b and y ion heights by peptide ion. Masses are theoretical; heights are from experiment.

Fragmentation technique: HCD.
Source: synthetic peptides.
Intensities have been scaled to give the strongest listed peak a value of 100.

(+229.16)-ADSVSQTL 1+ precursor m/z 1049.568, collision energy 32
132.102 1 y1
233.150 2 y2
301.207 25 b1
416.234 100 b2
503.266 94 b3
602.335 94 b4
689.367 56 b5
817.425 57 b6
918.473 31 b7

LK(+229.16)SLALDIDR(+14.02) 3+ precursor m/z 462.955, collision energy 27
189.135 18 y1
236.178 3 b2^2
279.694 7 b3^2
304.162 5 y2
323.182 7 y5^2
336.236 3 b4^2
358.701 2 y6^2
371.755 8 b5^2
415.243 1 y7^2
417.246 31 y3
471.349 50 b2
532.273 71 y4
558.381 67 b3
637.388 8 y9^2
645.357 73 y5
671.465 13 b4
716.394 100 y6
742.502 17 b5
829.478 4 y7
916.510 6 y8

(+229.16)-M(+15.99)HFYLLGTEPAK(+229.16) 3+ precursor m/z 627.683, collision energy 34
257.636 3 b2^2
272.686 27 y3^2
331.170 28 b3^2
376.276 25 y1
377.206 2 b1
412.702 67 b4^2
447.313 17 y2
469.244 47 b5^2
514.265 14 b2
525.786 7 b6^2
544.366 100 y3
554.297 7 b7^2
604.820 1 b8^2
661.333 12 b3
673.408 9 y4
774.456 5 y5
824.396 11 b4
831.477 18 y6
937.480 10 b5
944.561 5 y7
1050.564 3 b6

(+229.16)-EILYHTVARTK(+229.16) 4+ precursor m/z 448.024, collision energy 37
347.884 15 y7^3
352.734 6 y4^2
359.213 46 b1
376.276 11 y1
402.269 22 y5^2
438.257 2 b9^3
443.255 4 b5^2
452.793 100 y6^2
471.940 5 b10^3
472.297 84 b2
477.323 13 y2
493.779 3 b6^2
521.322 56 y7^2
578.832 1 b8^2
585.381 81 b3
602.854 20 y8^2
659.396 5 y9^2
704.462 2 y4
715.938 2 y10^2
748.444 35 b4
803.530 1 y5
885.503 4 b5
904.578 2 y6

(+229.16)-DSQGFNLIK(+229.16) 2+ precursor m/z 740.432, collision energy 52
345.197 100 b1
376.276 46 y1
432.229 41 b2
489.360 13 y2
560.288 36 b3
602.444 3 y3
617.309 42 b4
764.378 12 b5
878.421 18 b6

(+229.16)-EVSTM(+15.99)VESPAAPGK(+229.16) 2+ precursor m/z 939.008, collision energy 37
359.213 34 b1
376.276 15 y1
433.297 4 y2
458.281 20 b2
530.350 100 y3
545.313 14 b3
601.387 20 y4
646.361 14 b4
672.424 3 y5
769.477 29 y6
793.396 7 b5
856.509 12 y7
892.465 4 b6
985.552 6 y8
1021.507 4 b7
1084.620 3 y9
1108.539 3 b8
1276.629 2 b10
1347.666 1 b11